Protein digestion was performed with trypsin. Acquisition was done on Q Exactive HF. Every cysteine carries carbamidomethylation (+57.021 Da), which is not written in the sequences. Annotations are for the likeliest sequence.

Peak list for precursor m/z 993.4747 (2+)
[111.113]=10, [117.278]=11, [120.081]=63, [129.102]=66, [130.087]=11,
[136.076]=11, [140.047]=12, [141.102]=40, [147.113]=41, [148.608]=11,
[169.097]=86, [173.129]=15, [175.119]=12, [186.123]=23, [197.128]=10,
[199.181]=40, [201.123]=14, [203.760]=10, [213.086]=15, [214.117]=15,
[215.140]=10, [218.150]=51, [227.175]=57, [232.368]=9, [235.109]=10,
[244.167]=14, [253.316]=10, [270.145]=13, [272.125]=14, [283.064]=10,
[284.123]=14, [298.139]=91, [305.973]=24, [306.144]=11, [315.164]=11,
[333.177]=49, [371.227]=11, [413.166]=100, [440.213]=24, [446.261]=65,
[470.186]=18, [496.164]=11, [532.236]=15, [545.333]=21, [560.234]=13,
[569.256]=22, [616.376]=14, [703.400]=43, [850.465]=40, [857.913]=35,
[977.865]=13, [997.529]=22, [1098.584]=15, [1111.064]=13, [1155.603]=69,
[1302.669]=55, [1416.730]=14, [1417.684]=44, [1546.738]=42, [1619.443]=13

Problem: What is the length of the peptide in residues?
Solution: It contains 19 residues.

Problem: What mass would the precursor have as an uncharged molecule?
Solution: That works out to 1984.935 Da: (m/z − 1.00728) × 2.

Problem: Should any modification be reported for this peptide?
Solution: The answer is no.

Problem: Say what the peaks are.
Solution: 147.113 is y1 +K, 218.150 is y2 +A, 333.177 is y3 +D, 446.261 is y4 +I, 545.333 is y5 +V, 616.376 is y6 +A, 703.400 is y7 +S, 850.465 is y8 +F, 997.529 is y9 +F, 1098.584 is y10 +T, 1155.603 is y11 +G, 1302.669 is y12 +F, 1417.684 is y13 +D, 1546.738 is y14 +E, 857.913 is y16++ +PA, 272.125 is b3 +VGD, 440.213 is b5 +PA, 569.256 is b6 +E, 130.087 is y1-NH3, 201.123 is y2-NH3, 315.164 is y3-H2O, 129.102 is a2, 141.102 is int. PA-CO, 169.097 is int. PA, 213.086 is int. DP, 235.109 is int. FS, 284.123 is int. DPA, 298.139 is int. PAE, 306.144 is int. FGT, 371.227 is int. SAVI, 413.166 is int. DPAE, 560.234 is int. PAEDF, 120.081 is imm. F

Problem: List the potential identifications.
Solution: VGDPAEDFGTFFSAVIDAK
Confidence: 99%

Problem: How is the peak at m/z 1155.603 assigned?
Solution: The peak at m/z 1155.603 comes from y11, that is, the last 11 residues (GTFFSAVIDAK), charge 1+.